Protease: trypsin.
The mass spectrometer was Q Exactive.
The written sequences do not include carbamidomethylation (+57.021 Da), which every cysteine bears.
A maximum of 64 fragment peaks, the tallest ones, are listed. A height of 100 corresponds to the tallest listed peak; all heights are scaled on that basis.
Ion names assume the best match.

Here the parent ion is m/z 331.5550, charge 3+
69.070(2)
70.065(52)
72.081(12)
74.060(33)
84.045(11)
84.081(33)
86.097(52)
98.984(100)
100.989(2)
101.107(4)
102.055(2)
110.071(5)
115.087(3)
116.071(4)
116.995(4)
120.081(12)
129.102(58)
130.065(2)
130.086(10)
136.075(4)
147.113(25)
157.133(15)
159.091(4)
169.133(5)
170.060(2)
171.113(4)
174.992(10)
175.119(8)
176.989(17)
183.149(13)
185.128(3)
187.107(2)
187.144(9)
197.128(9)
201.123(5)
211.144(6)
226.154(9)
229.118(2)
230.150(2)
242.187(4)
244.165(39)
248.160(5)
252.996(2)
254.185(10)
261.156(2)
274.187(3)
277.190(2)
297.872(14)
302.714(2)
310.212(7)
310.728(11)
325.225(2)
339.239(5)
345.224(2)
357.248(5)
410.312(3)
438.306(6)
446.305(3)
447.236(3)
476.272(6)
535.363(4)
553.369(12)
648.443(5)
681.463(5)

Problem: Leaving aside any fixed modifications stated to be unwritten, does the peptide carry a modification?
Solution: No, there is none to report.

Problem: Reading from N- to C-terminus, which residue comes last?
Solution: K (lysine).

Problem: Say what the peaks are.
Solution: 147.11 y1 +K | 74.06 y1++ | 244.17 y2 +P | 357.25 y3 +I | 553.37 y5 +PV | 277.19 y5++ | 681.46 y6 +K | 446.31 y8++ +PL | 297.87 y8+++ | 129.10 y1-H2O | 130.09 y1-NH3 | 226.15 y2-H2O | 339.24 y3-H2O | 438.31 y4-H2O | 171.11 a2 | 310.21 int(PVI) | 325.23 int(KPV) | 535.36 int(PLKPV) | 648.44 int(PLKPVI) | 70.07 immonium P | 72.08 immonium V | 84.08 immonium K-NH3 | 86.10 immonium L/I | 101.11 immonium K

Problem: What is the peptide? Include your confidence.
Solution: TPLKPVIPK
Estimated confidence: very strong, 99%
Lower-ranked matches: -